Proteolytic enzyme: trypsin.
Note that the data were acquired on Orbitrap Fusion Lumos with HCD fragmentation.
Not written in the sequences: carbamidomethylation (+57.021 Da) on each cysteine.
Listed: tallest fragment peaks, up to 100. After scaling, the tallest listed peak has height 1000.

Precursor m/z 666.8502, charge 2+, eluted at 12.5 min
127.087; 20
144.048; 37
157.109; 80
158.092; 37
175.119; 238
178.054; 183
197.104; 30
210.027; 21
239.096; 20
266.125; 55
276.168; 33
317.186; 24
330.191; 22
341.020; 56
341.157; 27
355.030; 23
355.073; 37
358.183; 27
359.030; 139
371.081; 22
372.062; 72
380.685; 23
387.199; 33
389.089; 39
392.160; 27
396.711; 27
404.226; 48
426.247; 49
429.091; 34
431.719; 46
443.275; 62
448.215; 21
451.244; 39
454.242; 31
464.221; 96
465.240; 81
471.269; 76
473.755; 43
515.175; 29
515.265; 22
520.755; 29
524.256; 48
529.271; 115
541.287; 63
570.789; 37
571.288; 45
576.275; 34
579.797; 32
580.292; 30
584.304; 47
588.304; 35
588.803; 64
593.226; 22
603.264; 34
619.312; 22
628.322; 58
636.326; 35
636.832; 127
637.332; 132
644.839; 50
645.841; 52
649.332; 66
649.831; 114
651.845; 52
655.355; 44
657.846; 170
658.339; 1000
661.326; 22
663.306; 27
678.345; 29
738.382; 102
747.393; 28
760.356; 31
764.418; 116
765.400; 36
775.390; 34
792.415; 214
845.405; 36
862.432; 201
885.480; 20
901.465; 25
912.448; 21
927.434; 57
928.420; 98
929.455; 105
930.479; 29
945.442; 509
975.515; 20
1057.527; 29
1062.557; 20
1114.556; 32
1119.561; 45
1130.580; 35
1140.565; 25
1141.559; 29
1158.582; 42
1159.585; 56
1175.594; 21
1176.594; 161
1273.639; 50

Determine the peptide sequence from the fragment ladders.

Precursor m/z 666.8502 at 2+ works out to 1331.686 Da neutral mass.

y-ion ladder, read starting at the C-terminus, from H2O plus a proton (19.018):
y1 175.119: +156.101 = R
y2 276.168: +101.049 = T
y3 404.226: +128.058 = Q
y4 541.287: +137.061 = H
y5 678.345: +137.058 = H
y7 862.432: +184.087 = a gap consistent with P + S
y8 975.515: +113.083 = L/I
y9 1062.557: +87.042 = S
y10 1119.561: +57.004 = G
y11 1176.594: +57.033 = G
Last y -> MH+ (whole peptide): 156.10 = R

The b ladder begins at 1.007 (a proton) and is read from the N-terminus:
b(n) 358.183: +357.176 = a gap, left open
b(n) 471.269: +113.086 = L/I
b(n) 655.355: +184.086 = a gap consistent with P + S
b(n) 792.415: +137.060 = H
b(n) 1057.527: +265.112 = a gap consistent with H + Q
b(n) 1158.582: +101.055 = T
Last b -> MH+ - H2O (whole peptide): 156.10 = R

These steps get as far as RGGSL<gap 184.086>HHQTR, leaving the gaps open. Leu and Ile weigh the same, so both are written L.

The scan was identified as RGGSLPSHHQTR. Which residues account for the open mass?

184.086 = PS (calculated 184.085)
Its calculated mass is 1331.681 Da, and the precursor gives 1331.686.

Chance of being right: 99%
Fragment annotation:
658.339,p-NH3++
175.119,y1
792.415,b8
862.432,y7
657.846,p-H2O++
1176.594,y11
764.418,a8
529.271,b10++
465.240,b9++
157.109,y1-H2O
471.269,b5
588.803,y11++
541.287,y4
443.275,a5
1159.585,b11 isotope
266.125,internal HQ
404.226,y3
524.256,y4-NH3
431.719,y7++
571.288,b11-H2O++ isotope
1119.561,y10
655.355,b7
1158.582,b11
570.789,b11-H2O++
158.092,y1-NH3
845.405,y7-NH3
1130.580,a11
775.390,b8-NH3
387.199,y3-NH3
276.168,y2
579.797,b11++
454.242,b5-NH3
580.292,y11-NH3++
197.104,b2-NH3
520.755,b10-NH3++
1057.527,b10
1141.559,b11-NH3
678.345,y5
358.183,b4
341.157,b4-NH3
396.711,b8++
1140.565,b11-H2O
661.326,y5-NH3
330.191,a4
912.448,b9-NH3
1062.557,y9
975.515,y8